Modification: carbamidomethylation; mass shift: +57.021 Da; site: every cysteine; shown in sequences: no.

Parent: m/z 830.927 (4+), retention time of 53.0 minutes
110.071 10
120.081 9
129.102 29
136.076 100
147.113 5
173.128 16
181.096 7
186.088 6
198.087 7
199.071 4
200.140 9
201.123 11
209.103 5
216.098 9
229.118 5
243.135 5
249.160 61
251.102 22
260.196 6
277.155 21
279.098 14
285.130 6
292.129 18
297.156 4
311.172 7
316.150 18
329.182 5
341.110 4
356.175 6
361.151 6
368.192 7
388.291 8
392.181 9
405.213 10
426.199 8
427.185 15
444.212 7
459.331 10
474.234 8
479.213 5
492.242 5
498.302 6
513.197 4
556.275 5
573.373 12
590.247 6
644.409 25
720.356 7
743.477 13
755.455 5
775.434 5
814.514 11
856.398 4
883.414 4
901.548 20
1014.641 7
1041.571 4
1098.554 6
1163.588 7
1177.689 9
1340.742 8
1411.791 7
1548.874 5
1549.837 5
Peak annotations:
ion	m/z
y1	147.113
y2	260.196
y3	388.291
y4	459.331
y5	573.373
y6	644.409
y7	743.477
y8	814.514
y9	901.548
y10	1014.641
y11	1177.689
y12	1340.742
y13	1411.791
b2	277.155
b3	405.213
b4	492.242
b6	720.356
b7	883.414
y1-H2O	129.102
b4-H2O	474.234
a2	249.160
SL-CO internal	173.128
NA internal	186.088
QS-H2O internal	198.087
AK internal	200.140
SL internal	201.123
HA internal	209.103
QS internal	216.098
LD internal	229.118
IE internal	243.135
DY-CO internal	251.102
DY internal	279.098
YQ internal	292.129
QSL-H2O internal	311.172
SLD internal	316.150
QSL internal	329.182
LDY internal	392.181
QSLD internal	444.212
SLDY internal	479.213
H immonium	110.071
F immonium	120.081
Y immonium	136.076
Top candidate: IYQSLDYIEDNATVFHAYYLSAVANAKIK (prob. 0.99)
Chemical formula: C154H230N36O46; Calculated mass: 3319.6765 Da; Backbone bonds with an ion: 18 of 28; Order not fixed by the main ion series: I1-Y2, L5-D6, I8-H16

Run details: Sample conditions: run type: standard. Frag. method: HCD. The peptides are synthetic standards.